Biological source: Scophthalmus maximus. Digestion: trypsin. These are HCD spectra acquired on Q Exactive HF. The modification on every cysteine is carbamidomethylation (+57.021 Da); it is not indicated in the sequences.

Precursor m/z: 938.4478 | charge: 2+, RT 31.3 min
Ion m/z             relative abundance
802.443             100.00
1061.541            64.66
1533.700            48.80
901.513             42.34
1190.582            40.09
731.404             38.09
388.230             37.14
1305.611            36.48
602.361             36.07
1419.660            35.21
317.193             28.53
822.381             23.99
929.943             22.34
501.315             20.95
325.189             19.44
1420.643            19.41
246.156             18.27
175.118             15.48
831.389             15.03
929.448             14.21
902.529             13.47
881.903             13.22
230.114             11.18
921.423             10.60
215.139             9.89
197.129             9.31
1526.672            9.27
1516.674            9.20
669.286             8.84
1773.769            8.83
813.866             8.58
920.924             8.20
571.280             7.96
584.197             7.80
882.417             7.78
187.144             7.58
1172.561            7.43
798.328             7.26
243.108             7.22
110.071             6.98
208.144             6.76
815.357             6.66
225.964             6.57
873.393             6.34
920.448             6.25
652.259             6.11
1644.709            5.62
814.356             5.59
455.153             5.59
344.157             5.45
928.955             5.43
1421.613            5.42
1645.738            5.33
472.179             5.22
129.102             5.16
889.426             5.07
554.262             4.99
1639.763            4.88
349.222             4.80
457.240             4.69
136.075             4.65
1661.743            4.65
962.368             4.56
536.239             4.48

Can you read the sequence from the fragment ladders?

The 2+ precursor ion, m/z 938.4478, has neutral mass 1874.881 Da.

y ladder, starting at 19.018 for water plus a proton, read from the C-terminus:
y1 175.118: +156.100 = R
y2 246.156: +71.038 = A
y3 317.193: +71.037 = A
y4 388.230: +71.037 = A
y5 501.315: +113.085 = L/I
y6 602.361: +101.046 = T
y7 731.404: +129.043 = E
y8 802.443: +71.039 = A
y9 901.513: +99.070 = V
y10 1061.541: +160.028 = C(+57.02)
y11 1190.582: +129.041 = E
y12 1305.611: +115.029 = D
y13 1419.660: +114.049 = N
y14 1533.700: +114.040 = N
y15 1661.743: +128.043 = Q
Gap from the last y ion to MH+: 214.15 = tentatively L/I + T, order unknown

From the N-terminus, the b series, with one proton (1.007) as its origin:
b2 215.139: +214.132 = tentatively L/I + T, order unknown
b4 457.240: +242.101 = tentatively N + Q, order unknown
b5 571.280: +114.040 = N
b7 815.357: +244.077 = tentatively D + E, or M(+15.99) + P, order unknown

Partial sequence: {214.132}QNNDECVAETLAAAR. Any L could be I.

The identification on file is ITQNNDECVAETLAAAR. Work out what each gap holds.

- IT: calculated 214.132, observed 214.132
Peptide mass: 1874.879 Da (calculated).

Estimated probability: 99%
Assigned peaks: y1 = 175.12, a2 = 187.14, b2-H2O = 197.13, b2 = 215.14, internal TQ = 230.11, internal QN = 243.11, y2 = 246.16, y3 = 317.19, b3-H2O = 325.19, internal TQN = 344.16, y4 = 388.23, b4 = 457.24, internal QNND = 472.18, y5 = 501.32, b5-NH3 = 554.26, b5 = 571.28, y6 = 602.36, b6-NH3 = 669.29, y7 = 731.40, b7-NH3 = 798.33, y8 = 802.44, b7 = 815.36, y15-H2O 2+ = 822.38, y15 2+ = 831.39, y16-NH3 2+ = 873.39, y16 2+ = 881.90, y9 = 901.51, precursor-H2O 2+ = 929.45, precursor-NH3 2+ = 929.94, y10 = 1061.54, y11-H2O = 1172.56, y11 = 1190.58, y12 = 1305.61, y13 = 1419.66, y14-NH3 = 1516.67, y14 = 1533.70, y15-NH3 = 1644.71, y15 = 1661.74